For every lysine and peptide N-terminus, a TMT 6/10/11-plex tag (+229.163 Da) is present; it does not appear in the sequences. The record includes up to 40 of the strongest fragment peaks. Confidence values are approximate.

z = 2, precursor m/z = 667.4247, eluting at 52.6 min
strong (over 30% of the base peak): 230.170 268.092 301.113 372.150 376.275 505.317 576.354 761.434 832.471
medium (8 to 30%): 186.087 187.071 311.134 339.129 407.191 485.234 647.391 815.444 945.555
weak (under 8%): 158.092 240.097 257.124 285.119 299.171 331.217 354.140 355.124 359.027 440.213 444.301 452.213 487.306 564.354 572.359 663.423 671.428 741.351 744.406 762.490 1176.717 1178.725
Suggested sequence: TIQVVTSK (prob. 0.90)
PTMs: only the fixed ones; Calculated mass: 1332.8382 Da; Error: -2.5 ppm; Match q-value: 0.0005; Protein match: Uncharacterized protein, isoform B (FBXL9, A0A0B4KEH1); Position in protein: 602-609
What each peak is:
m/z 376.275: y1
m/z 564.354: y3
m/z 663.423: y4
m/z 762.490: y5
m/z 331.217: b1
m/z 444.301: b2
m/z 572.359: b3
m/z 671.428: b4
m/z 230.170: tag ion

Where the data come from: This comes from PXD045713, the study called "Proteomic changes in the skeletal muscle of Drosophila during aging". Sample from Drosophila melanogaster. Experimental condition: run type: fraction series; strain: w1118; material: thorax (skeletal muscle), male; mixed conditions: age 1 week and 8 weeks; fraction: 2. Enzymatic digestion was performed using trypsin. Fragmentation: HCD; instrument: Orbitrap Fusion.